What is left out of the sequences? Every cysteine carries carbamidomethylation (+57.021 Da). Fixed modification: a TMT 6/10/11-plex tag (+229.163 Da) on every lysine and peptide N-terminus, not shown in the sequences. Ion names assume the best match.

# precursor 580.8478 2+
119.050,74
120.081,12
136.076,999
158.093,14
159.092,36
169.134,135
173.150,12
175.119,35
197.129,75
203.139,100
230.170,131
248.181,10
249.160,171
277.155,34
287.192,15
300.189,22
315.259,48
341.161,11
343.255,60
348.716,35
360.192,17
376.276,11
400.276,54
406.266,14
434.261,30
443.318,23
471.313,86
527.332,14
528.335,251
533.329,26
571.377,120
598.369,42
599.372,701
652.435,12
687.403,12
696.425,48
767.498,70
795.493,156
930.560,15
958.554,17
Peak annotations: y(2) +LA 203.139, b(1) +I 343.255, b(2) +G 400.276, b(3) +A 471.313, b(4) +G 528.335, b(5) +A 599.372, b(6) +P 696.425, b(7) +V 795.493, b(8) +Y 958.554, a(1) 315.259, a(3) 443.318, a(5) 571.377, a(7) 767.498, a(8) 930.560, int(PV-CO) 169.134, int(PV) 197.129, int(YL-CO) 249.160, int(YL) 277.155, int(PVY) 360.192, Y immonium 136.076, tag ion 230.170
Proposed peptides:
#1 IGAGAPVYLA (almost certain, 99%)
Monoisotopic mass: 1159.6804 Da; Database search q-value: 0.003; Precursor neutral mass: 1159.681 Da; Cleavage: one end was not made by the enzyme

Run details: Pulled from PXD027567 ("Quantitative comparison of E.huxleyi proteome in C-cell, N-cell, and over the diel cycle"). The sample was prepared from Emiliania huxleyi. Protease: trypsin. The instrument in this experiment was Q Exactive HF; ions were fragmented by HCD.